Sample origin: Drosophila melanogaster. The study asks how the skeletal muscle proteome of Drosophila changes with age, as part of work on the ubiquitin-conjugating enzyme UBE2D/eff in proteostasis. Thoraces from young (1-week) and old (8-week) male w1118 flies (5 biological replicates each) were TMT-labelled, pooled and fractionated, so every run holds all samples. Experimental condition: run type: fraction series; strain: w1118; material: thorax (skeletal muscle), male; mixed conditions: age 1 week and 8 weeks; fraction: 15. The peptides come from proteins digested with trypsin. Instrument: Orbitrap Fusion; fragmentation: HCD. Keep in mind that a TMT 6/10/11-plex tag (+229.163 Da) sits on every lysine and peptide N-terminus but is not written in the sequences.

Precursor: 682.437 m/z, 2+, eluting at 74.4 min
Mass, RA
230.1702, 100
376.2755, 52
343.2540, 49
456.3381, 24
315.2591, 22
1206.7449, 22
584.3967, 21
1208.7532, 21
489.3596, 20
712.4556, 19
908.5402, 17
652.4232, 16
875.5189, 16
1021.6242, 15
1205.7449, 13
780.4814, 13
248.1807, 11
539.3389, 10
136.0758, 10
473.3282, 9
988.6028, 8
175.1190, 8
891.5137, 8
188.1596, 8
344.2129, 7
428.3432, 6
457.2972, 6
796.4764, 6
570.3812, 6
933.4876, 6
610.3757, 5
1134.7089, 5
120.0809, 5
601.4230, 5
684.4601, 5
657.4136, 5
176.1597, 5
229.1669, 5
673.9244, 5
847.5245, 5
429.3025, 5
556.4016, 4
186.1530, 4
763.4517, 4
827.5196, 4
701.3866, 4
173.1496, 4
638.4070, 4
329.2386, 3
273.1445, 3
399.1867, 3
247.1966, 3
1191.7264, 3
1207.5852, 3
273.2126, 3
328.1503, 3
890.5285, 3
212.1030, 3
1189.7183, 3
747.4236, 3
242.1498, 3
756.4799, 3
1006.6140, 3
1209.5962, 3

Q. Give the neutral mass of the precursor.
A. 1362.859 Da, which is the difference m/z − 1.00728 multiplied by 2.

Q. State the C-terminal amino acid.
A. Residue: lysine (K).

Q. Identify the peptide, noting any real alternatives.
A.
1) LIQQYLK, confident

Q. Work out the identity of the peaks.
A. [(136.0758, "immonium Y"), (230.1702, "tag ion"), (242.1498, "internal IQ"), (315.2591, "a(1)+"), (343.2540, "b(1)+"), (376.2755, "y(1)+"), (428.3432, "a(2)+"), (456.3381, "b(2)+"), (489.3596, "y(2)+"), (556.4016, "a(3)+"), (584.3967, "b(3)+"), (652.4232, "y(3)+"), (673.9244, "precursor-NH3++"), (684.4601, "a(4)+"), (712.4556, "b(4)+"), (763.4517, "y(4)-NH3+"), (780.4814, "y(4)+"), (847.5245, "a(5)+"), (875.5189, "b(5)+"), (891.5137, "y(5)-NH3+"), (908.5402, "y(5)+"), (988.6028, "b(6)+"), (1021.6242, "y(6)+")]

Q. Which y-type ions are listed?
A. y1, y2, y3, y4, y5 and y6.